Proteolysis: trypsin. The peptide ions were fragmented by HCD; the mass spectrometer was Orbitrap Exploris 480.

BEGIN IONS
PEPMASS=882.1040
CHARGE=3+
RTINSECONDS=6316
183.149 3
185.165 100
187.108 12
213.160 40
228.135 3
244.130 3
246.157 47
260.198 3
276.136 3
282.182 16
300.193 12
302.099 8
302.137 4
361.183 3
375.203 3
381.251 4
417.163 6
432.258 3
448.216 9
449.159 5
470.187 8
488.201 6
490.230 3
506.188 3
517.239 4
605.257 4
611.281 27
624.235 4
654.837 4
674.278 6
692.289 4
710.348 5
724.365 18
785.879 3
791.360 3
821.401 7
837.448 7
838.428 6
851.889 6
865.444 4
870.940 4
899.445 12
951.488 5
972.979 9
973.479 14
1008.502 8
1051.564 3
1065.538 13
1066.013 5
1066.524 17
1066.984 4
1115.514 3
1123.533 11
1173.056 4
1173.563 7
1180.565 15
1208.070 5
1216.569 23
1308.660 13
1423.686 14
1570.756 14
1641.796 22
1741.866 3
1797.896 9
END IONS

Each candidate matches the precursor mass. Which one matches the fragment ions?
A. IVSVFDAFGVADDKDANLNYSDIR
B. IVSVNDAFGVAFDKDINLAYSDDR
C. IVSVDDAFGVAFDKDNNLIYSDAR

C
A count of matched b and y ions gives 10 for A, 8 for B and 27 for C.

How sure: high, 99%
Annotated peaks: 185.165: a2 | 246.157: y2 | 213.160: b2 | 611.281: y5 | 1216.569: y22(2+) | 1641.796: y14 | 724.365: y6 | 282.182: b3-H2O | 1180.565: y10 | 973.479: y17(2+) 13C | 1570.756: y13 | 1423.686: y12 | 1308.660: y11 | 1065.538: y9 | 899.445: y16(2+) | 300.193: b3 | 187.108: int VS | 1123.533: y20(2+) | 448.216: y4 | 972.979: y17(2+) | 1797.896: y16 | 302.099: int DDA | 1008.502: y18(2+) | 821.401: y14(2+) | 837.448: y7 | 1173.563: y21(2+) 13C | 417.163: int SVDD | 1066.013: y19(2+) | 951.488: y8 | 1208.070: y22-NH3(2+) | 381.251: b4-H2O | 1173.056: y21(2+) | 302.137: int SVD | 654.837: y11(2+) | 870.940: y15(2+) | 228.135: int NL | 361.183: y3 | 244.130: int DK | 276.136: int AFG | 785.879: y13(2+) | 375.203: int AFGV